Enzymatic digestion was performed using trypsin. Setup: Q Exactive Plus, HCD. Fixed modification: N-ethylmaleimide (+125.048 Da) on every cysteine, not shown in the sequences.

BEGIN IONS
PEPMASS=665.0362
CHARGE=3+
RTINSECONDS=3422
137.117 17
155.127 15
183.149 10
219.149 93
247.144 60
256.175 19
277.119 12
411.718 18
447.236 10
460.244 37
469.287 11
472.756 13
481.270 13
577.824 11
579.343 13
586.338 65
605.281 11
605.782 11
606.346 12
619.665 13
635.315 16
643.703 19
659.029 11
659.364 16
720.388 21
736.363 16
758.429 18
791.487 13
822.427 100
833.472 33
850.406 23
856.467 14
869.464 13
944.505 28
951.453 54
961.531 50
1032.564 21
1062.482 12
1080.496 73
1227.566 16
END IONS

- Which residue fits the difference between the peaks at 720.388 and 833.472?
  Peak-to-peak difference 113.084; matches leucine or isoleucine (L/I), residue mass 113.084.

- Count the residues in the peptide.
  17 residues long.

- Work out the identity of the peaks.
  155.13 [y1]; 256.18 [y2]; 469.29 [y4]; 606.35 [y5]; 720.39 [y6]; 833.47 [y7]; 961.53 [y8]; 481.27 [y8++]; 586.34 [y10++]; 619.67 [y16+++]; 579.34 [b5]; 822.43 [b7]; 411.72 [b7++]; 460.24 [b8++]; 1032.56 [b9]; 869.46 [b15++]; 137.12 [y1-H2O]; 944.51 [y8-NH3]; 472.76 [y8-NH3++]; 577.82 [y10-NH3++]; 758.43 [b7-CH4SO]; 643.70 [precursor-CH4SO+++]; 659.03 [precursor-H2O+++]; 659.36 [precursor-NH3+++]

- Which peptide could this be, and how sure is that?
  - K[Label:13C(6)15N(2)]PM[Oxidation]VVQDPIQLNHNVTK[Label:13C(6)15N(2)] 99%